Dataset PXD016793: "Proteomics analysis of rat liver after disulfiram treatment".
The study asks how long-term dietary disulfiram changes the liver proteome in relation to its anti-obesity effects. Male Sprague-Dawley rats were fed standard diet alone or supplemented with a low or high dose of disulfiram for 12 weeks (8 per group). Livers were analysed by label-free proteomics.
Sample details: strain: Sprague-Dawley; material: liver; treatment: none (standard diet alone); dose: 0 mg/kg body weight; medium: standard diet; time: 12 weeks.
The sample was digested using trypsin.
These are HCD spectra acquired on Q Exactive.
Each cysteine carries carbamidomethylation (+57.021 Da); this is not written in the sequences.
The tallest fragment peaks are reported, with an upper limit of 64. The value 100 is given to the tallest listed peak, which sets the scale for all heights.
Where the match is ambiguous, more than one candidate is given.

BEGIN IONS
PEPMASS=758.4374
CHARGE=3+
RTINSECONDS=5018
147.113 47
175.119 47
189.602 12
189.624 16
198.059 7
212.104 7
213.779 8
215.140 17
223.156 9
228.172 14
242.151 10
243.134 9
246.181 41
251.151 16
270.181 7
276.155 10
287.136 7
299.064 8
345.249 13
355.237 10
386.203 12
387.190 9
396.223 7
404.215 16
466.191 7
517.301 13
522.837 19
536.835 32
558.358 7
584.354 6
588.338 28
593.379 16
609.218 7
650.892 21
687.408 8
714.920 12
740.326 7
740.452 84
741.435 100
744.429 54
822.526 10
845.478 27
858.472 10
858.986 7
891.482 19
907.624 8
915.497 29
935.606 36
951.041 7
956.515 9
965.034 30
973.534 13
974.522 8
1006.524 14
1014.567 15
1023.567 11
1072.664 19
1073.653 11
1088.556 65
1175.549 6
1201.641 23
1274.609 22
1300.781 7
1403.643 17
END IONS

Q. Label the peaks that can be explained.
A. {"y1": 147.113, "y2": 246.181, "y3": 345.249, "y5": 558.358, "y6": 687.408, "y7": 744.429, "y8": 845.478, "y9": 973.534, "y10": 1088.556, "y11": 1201.641, "y18^2": 1023.567, "b2": 228.172, "b7": 822.526, "b8": 935.606, "b9": 1072.664, "b9^2": 536.835, "b10^2": 593.379, "b11": 1300.781, "b11^2": 650.892, "b12^2": 714.920, "b15^2": 858.472, "b16^2": 915.497, "b17^2": 965.034, "b18^2": 1014.567, "y9-NH3": 956.515, "internal LE-CO": 215.140, "internal IH-CO": 223.156, "internal LE": 243.134, "internal IH": 251.151, "internal QTG": 287.136}

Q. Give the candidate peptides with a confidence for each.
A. VKLERPVIHIDQTGENVVVK - confident

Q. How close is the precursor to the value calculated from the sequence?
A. Referenced to the computed m/z of 758.4374, the error is 0.0 ppm.

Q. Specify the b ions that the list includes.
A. b2, b7, b8, b9, b10, b11, b12, b15, b16, b17 and b18.

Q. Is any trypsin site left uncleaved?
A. 1: after K2.